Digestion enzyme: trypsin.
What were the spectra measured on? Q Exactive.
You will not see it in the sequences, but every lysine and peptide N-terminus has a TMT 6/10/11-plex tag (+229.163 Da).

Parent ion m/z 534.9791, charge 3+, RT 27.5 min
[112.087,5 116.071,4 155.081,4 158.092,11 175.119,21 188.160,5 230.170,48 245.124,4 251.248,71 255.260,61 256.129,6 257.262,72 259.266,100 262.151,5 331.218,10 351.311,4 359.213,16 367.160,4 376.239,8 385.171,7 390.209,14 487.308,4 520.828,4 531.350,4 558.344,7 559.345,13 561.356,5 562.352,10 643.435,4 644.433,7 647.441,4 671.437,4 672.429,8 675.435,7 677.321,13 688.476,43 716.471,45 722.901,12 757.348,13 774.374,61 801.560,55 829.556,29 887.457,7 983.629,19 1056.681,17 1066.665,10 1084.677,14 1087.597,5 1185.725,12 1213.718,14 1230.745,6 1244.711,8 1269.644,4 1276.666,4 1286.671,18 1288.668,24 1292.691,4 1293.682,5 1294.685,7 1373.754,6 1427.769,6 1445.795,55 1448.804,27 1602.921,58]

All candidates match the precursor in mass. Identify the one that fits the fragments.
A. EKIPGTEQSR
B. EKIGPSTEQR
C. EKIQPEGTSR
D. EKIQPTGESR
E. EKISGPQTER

EKIPGTEQSR, option A.

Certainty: 99%
Peak annotations: immonium R-17 at 112.087; y1-17 at 158.092; y1 at 175.119; cleaved tag at 230.170; y2-17 at 245.124; internal-PGT at 256.129; y2 at 262.151; a1 at 331.218; b1 at 359.213; internal-PGTE at 385.171; y3 at 390.209; y6 at 677.321; a2 at 688.476; b2 at 716.471; y7-17 at 757.348; y7 at 774.374; a3 at 801.560; b3 at 829.556; y8 at 887.457; b5 at 983.629; a6 at 1056.681; b6-18 at 1066.665; b6 at 1084.677; a7 at 1185.725; b7 at 1213.718; y9 at 1244.711; precursor at 1602.921